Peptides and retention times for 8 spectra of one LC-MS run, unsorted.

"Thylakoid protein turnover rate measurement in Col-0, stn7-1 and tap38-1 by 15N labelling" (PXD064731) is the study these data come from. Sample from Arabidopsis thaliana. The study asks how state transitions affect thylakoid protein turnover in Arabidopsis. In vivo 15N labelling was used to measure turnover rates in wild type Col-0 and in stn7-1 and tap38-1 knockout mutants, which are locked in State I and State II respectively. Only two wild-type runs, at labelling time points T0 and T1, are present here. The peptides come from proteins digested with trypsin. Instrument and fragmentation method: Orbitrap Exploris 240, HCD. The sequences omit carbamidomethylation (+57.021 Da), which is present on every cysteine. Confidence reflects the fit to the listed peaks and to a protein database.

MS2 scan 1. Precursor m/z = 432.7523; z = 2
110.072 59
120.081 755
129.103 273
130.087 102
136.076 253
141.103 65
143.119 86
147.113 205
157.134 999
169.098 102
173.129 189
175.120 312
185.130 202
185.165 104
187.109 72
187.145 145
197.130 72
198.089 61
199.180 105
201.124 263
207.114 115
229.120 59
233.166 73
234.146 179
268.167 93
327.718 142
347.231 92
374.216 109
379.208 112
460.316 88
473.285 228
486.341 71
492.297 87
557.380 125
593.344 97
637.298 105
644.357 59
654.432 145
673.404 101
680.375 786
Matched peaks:
* 120.081 = F immonium
* 157.134 = a2
* 173.129 = int. IS-CO
* 175.120 = y1
* 185.130 = b2
* 201.124 = int. IS
* 379.208 = y3
* 492.297 = y4
* 593.344 = y5
* 680.375 = y6
Best candidate: AISTLFGR - very strong, 99%
Retention time: 34.6 min

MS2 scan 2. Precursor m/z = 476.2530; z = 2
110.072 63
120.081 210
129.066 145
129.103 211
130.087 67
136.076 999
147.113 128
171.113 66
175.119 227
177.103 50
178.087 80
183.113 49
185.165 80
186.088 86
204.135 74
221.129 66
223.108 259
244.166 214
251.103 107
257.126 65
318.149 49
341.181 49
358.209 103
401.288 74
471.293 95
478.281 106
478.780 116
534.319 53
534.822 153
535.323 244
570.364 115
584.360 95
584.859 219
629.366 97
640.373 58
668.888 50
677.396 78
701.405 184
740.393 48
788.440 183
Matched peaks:
* 129.103 = y1-H2O
* 130.087 = y1-NH3
* 136.076 = Y immonium
* 147.113 = y1
* 223.108 = a2
* 244.166 = y2
* 251.103 = b2
* 318.149 = int. SMV
* 341.181 = y3-NH3
* 358.209 = y3
* 471.293 = y4
* 570.364 = y5
* 701.405 = y6
* 788.440 = y7
Best candidate: YSMVINPK - very strong, 99%
Retention time: 26.5 min

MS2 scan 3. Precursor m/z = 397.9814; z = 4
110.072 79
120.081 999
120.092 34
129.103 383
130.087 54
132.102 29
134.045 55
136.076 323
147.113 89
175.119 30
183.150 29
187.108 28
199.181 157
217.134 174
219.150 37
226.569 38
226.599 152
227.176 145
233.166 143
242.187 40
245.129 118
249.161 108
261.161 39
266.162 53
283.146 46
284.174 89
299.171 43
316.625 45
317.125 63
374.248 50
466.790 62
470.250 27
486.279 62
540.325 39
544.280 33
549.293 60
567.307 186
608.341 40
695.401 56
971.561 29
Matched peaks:
* 110.072 = H immonium
* 120.081 = F immonium
* 129.103 = y1-H2O
* 130.087 = y1-NH3
* 136.076 = Y immonium
* 147.113 = y1
* 199.181 = a2
* 217.134 = int. FP-CO
* 227.176 = b2
* 233.166 = int. LF-CO
* 242.187 = int. LK
* 245.129 = int. FP
* 261.161 = int. LF
* 266.162 = y2-H2O
* 284.174 = y2
* 374.248 = b3
* 470.250 = y3
* 486.279 = y7^2
* 549.293 = y4-H2O
* 567.307 = y4
* 608.341 = y9^2
* 695.401 = y5
* 971.561 = y7
Best candidate: ILFPFYLKPWHK - very strong, 99%
Retention time: 56.1 min

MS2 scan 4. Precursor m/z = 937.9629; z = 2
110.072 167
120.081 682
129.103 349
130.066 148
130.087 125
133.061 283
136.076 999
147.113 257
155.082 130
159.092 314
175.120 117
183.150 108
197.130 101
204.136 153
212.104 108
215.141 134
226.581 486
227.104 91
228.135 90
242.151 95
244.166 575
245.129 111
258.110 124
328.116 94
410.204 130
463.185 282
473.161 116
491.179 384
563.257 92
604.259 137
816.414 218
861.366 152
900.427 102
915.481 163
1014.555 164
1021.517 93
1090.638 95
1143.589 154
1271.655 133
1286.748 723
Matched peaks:
* 129.103 = y1-H2O
* 130.087 = y1-NH3
* 136.076 = Y immonium
* 147.113 = y1
* 197.130 = int. TL-H2O
* 215.141 = int. TL
* 242.151 = int. IQ
* 244.166 = y2
* 258.110 = int. QE
* 328.116 = b3
* 463.185 = a4
* 491.179 = b4
* 604.259 = b5
* 816.414 = y7
* 861.366 = b7
* 915.481 = y8
* 1014.555 = y9
* 1143.589 = y10
* 1271.655 = y11
Best candidate: (pyro)-QDTYIQEVVNETLDPK - very strong, 99%
Retention time: 89.5 min

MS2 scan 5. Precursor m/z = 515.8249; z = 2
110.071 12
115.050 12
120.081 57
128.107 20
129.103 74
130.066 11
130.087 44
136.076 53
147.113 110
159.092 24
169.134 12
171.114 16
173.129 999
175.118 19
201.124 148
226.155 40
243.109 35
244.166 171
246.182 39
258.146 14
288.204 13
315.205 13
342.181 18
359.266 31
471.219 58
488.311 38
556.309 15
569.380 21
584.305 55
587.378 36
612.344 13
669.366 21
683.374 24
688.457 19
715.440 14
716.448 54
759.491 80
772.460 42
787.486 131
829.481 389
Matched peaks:
* 120.081 = F immonium
* 129.103 = y1-H2O
* 130.087 = y1-NH3
* 147.113 = y1
* 226.155 = y2-H2O
* 244.166 = y2
* 315.205 = y3
* 569.380 = b5
* 688.457 = a6
* 716.448 = b6
* 759.491 = a7
* 787.486 = b7
Best candidate: RVILSFAPK - very strong, 99%
Retention time: 27.8 min

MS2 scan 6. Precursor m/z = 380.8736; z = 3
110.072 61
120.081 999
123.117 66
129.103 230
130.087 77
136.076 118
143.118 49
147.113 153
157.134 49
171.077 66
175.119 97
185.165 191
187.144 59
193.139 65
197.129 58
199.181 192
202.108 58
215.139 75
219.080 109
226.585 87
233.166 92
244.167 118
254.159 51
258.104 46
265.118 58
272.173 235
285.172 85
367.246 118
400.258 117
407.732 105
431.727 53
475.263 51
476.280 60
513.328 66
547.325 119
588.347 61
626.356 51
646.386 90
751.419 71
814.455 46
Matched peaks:
* 120.081 = F immonium
* 136.076 = Y immonium
* 175.119 = y1
* 233.166 = a2
* 431.727 = y7-H2O^2
* 475.263 = y4
* 588.347 = y5
* 751.419 = y6
Best candidate: FLEYLDKGR - strong, 95%
Retention time: 30.7 min

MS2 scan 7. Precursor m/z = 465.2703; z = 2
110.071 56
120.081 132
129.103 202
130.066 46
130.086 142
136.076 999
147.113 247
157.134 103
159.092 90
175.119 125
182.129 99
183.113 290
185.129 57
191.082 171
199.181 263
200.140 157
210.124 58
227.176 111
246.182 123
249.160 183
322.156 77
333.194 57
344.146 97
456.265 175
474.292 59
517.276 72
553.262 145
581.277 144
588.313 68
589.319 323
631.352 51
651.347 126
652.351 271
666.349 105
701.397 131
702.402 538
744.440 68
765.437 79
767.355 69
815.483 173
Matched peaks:
* 129.103 = y1-H2O
* 130.086 = y1-NH3
* 147.113 = y1
* 200.140 = a2
* 210.124 = b2-H2O
* 246.182 = y2
* 344.146 = int. IDD
* 456.265 = prec-H2O^2
* 474.292 = y4
* 553.262 = b5-H2O
* 589.319 = y5
* 666.349 = b6-H2O
* 702.402 = y6
Best candidate: QVIDDIVK - very strong, 99%
Retention time: 30.8 min

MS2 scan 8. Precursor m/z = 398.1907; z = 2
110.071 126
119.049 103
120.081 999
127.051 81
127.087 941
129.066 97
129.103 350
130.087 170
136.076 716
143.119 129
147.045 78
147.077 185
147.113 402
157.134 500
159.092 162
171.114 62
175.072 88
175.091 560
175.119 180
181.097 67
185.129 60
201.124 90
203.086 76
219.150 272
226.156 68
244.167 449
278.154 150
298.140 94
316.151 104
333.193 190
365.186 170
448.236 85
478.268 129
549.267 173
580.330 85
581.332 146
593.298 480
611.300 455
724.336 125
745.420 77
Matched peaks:
* 129.103 = y1-H2O
* 130.087 = y1-NH3
* 147.113 = y1
* 175.091 = a2
* 203.086 = b2
* 278.154 = y2
* 298.140 = int. DLS-H2O
* 316.151 = int. DLS
* 365.186 = y3
* 478.268 = y4
* 593.298 = y5
* 724.336 = y6
Best candidate: AMDLSMK - very strong, 99%
Retention time: 23.9 min